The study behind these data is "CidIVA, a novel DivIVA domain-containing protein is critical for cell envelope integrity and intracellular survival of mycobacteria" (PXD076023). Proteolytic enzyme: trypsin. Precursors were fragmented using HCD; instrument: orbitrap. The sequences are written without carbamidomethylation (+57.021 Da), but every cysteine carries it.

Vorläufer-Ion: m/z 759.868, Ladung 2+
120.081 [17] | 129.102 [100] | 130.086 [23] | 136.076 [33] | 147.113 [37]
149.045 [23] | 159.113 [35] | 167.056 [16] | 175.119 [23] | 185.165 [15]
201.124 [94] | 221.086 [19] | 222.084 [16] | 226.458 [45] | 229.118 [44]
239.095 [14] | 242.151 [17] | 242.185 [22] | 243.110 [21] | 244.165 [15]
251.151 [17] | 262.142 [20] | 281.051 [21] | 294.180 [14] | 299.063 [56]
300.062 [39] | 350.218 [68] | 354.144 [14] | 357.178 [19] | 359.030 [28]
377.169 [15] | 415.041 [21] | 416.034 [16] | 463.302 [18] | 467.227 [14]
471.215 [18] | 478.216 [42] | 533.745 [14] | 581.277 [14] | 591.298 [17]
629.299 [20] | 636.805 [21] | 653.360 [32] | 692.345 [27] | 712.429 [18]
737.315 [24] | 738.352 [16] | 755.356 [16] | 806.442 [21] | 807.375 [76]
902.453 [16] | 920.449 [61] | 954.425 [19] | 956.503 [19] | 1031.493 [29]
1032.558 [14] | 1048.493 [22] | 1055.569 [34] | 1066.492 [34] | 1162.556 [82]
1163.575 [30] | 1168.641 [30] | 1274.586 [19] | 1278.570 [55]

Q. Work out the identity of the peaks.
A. 147.113 y1, 262.142 y2, 377.169 y3, 478.216 y4, 591.298 y5, 692.345 y6, 807.375 y7, 920.449 y8, 1162.556 y10, 229.118 b2, 357.178 b3, 471.215 b4, 129.102 y1-H2O, 130.086 y1-NH3, 902.453 y8-H2O, 1031.493 y9-NH3, 636.805 y11-H2O²⁺, 581.277 b5-H2O, 201.124 a2

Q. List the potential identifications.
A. DLQNQIDTLTDDK (high)

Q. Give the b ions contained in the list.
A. b2, b3 and b4.

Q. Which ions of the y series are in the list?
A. y1, y2, y3, y4, y5, y6, y7, y8 and y10.